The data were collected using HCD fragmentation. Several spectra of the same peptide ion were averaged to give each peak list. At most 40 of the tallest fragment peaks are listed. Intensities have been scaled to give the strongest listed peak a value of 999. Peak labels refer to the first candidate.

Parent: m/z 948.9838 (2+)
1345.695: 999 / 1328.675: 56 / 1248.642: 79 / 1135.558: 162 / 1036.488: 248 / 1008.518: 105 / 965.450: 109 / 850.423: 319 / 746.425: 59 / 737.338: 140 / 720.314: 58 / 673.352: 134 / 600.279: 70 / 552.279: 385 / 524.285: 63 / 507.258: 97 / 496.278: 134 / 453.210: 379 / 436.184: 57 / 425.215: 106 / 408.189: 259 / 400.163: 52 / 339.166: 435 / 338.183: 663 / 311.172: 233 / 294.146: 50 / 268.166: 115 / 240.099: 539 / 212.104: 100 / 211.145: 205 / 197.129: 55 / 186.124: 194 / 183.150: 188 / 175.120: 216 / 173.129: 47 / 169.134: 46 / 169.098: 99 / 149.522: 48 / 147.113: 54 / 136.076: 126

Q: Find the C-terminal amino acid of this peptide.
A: Arginine, i.e. R.

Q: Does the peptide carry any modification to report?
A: Yes. The peptide carries the following: cyclisation to pyroglutamate on Q1.

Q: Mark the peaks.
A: 136.076 imm. Y; 169.134 int(VP-CO); 175.120 y1; 183.150 int(PL-CO); 197.129 int(VP); 211.145 int(PL); 212.104 a2; 240.099 b2; 311.172 a3; 338.183 y2; 339.166 b3; 400.163 int(HFD); 425.215 a4; 436.184 b4-NH3; 453.210 b4; 496.278 int(PLVAD); 524.285 a5; 552.279 b5; 600.279 y4; 673.352 y11^2; 720.314 y5-NH3; 737.338 y5; 850.423 y6; 965.450 y7; 1036.488 y8; 1135.558 y9; 1248.642 y10; 1328.675 y11-NH3; 1345.695 y11

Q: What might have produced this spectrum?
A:
1. Q(-17.03)QVNVPLVADIHFDYR (very strong, 99%)

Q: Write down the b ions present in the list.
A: b2, b3, b4 and b5.

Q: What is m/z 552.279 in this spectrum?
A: The ion at m/z 552.279 is b5, corresponding to the first 5 residues (QQVNV), charge 1+.

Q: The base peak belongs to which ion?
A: m/z 1345.695, ion y11, the last 11 residues (PLVADIHFDYR), charge 1+.

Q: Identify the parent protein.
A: 4-hydroxy-3-methylbut-2-en-1-yl diphosphate synthase (flavodoxin) (ispG, P62620), residues 77 to 92.